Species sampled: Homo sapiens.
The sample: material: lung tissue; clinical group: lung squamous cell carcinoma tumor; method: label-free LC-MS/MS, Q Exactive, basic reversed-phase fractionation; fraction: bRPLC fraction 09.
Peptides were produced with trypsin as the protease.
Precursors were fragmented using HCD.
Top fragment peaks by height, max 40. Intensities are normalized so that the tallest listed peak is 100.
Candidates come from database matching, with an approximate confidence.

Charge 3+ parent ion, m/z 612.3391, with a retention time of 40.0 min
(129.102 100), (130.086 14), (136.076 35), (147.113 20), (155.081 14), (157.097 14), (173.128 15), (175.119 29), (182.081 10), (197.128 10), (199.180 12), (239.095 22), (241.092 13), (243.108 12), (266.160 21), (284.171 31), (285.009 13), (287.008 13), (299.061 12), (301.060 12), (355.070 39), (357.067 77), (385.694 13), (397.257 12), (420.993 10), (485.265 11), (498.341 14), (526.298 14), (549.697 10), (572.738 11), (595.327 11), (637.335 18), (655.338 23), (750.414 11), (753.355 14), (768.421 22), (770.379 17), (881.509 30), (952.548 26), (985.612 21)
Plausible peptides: {"[+43.0058]-KLDAGNQLALIEELHK": "confident"}
Mods: carbamylation on the N-terminus
Formula: C80H135N23O26
Monoisotopic mass: 1833.9949 Da
Intensity explained: 48%
Protein: Stalled ribosome sensor GCN1 (GCN1, Q92616)
Observed mass: 1833.995 Da
Stretches of unproven order: K1-Q7
Fragment matches: 129.10 = y1-H2O, 130.09 = y1-NH3, 147.11 = y1, 243.11 = int AGN, 266.16 = y2-H2O, 284.17 = y2, 385.69 = b7++, 397.26 = y3, 526.30 = y4, 637.34 = y5-H2O, 655.34 = y5, 750.41 = y6-H2O, 753.36 = b7-NH3, 768.42 = y6, 770.38 = b7, 881.51 = y7, 952.55 = y8